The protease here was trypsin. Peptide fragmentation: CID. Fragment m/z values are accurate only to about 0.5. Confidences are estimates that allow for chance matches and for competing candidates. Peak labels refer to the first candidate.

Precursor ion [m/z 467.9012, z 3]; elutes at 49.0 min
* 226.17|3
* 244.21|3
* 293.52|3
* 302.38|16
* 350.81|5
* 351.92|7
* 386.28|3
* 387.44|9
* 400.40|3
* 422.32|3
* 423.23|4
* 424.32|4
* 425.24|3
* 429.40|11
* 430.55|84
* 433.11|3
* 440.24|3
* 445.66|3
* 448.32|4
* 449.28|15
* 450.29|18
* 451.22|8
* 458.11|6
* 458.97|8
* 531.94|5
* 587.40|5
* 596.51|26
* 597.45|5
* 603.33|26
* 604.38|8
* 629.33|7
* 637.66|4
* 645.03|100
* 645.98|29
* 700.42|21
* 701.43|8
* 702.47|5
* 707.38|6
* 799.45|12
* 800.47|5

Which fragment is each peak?
244.21	y2 +PK
429.40	y4 +GK
603.33	y5 +C[+71.0371]
302.38	y5²⁺
351.92	y6²⁺ +V
387.44	y7²⁺ +A
531.94	y9²⁺ +C[+57.0215]E
596.51	y10²⁺ +E
645.03	y11²⁺ +P
430.55	y11³⁺
629.33	b5
700.42	b6 +A
350.81	b6²⁺
799.45	b7 +V
400.40	b7²⁺
604.38	y5 iso1
701.43	b6 iso1
800.47	b7 iso1

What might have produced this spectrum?
LPEC[+57.0215]EAVC[+71.0371]GKPK
Assignment confidence: 0.90
Also possible: nothing close

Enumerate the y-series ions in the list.
y2, y4, y5, y6, y7, y9, y10 and y11.

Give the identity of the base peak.
m/z 645.03 is due to y11²⁺, that is, the last 11 residues (PECEAVCGKPK), charge 2+.